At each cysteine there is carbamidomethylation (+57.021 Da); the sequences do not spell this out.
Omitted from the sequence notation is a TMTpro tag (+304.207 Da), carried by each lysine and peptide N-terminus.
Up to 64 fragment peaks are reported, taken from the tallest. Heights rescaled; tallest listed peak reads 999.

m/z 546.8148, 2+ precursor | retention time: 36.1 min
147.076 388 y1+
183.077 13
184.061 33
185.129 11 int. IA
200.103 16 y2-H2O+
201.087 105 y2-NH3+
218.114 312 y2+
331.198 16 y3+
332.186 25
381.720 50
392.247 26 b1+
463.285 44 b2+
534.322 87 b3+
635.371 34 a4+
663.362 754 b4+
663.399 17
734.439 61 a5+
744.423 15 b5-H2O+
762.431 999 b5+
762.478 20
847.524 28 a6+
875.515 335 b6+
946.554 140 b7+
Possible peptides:
1. SAAEVIAQ - 99%
Matched intensity: 96%
Backbone bonds with an ion: 7 of 7
Protein match: Dihydropyrimidinase-related protein 2 (Dpysl2, O08553)
Organism: Mus musculus
Termini: one end was not made by the enzyme
Residues the ladder does not order: none

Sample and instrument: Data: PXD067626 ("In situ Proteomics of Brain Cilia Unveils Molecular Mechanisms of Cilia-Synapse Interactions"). The sample was obtained from Mus musculus. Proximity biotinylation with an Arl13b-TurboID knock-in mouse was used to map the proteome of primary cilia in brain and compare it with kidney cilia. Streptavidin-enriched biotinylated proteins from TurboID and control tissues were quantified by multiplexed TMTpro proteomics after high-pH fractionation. Conditions of this sample: extract: streptavidin-enriched biotinylated proteins; fraction: fraction 1. The enzyme used for digestion was trypsin. How were the ions fragmented? By HCD.